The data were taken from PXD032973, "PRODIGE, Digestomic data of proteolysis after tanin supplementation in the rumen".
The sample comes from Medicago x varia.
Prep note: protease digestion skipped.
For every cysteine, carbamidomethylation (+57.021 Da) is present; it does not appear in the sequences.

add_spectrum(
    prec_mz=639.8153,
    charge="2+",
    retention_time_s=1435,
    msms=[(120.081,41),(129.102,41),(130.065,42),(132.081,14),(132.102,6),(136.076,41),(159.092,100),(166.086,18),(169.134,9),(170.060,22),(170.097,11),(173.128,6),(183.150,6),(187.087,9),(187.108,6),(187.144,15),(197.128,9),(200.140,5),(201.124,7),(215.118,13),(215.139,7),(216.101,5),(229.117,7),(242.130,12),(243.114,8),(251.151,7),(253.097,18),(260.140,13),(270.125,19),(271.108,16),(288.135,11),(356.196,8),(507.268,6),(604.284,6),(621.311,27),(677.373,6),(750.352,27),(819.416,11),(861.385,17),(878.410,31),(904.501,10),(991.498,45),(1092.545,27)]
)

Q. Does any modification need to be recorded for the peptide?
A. No reportable modification.

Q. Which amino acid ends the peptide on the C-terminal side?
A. F, phenylalanine.

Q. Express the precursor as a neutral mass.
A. The value is 1277.616 Da, the product of (m/z − 1.00728) and 2.

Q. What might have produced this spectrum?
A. WTLQENRNAF
Est. probability: 99%

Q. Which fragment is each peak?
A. immonium F at 120.081; immonium W at 159.092; y1 at 166.086; int(TL-28) at 187.144; int(TL-18) at 197.128; int(TL) at 215.139; a2 at 260.140; b2-18 at 270.125; b2 at 288.135; y4 at 507.268; y5-17 at 604.284; y5 at 621.311; y6 at 750.352; y7-17 at 861.385; y7 at 878.410; y8 at 991.498; y9 at 1092.545

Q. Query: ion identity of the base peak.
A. The peak at m/z 159.092 is the ion immonium W, which here means the immonium ion of tryptophan.

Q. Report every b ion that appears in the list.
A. b2.

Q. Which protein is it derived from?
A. (S)-2-hydroxy-acid oxidase (MTR_2g070420, A0A072V9Z1, Medicago truncatula), residues 34 to 43; number of other genes with the same peptide: 5.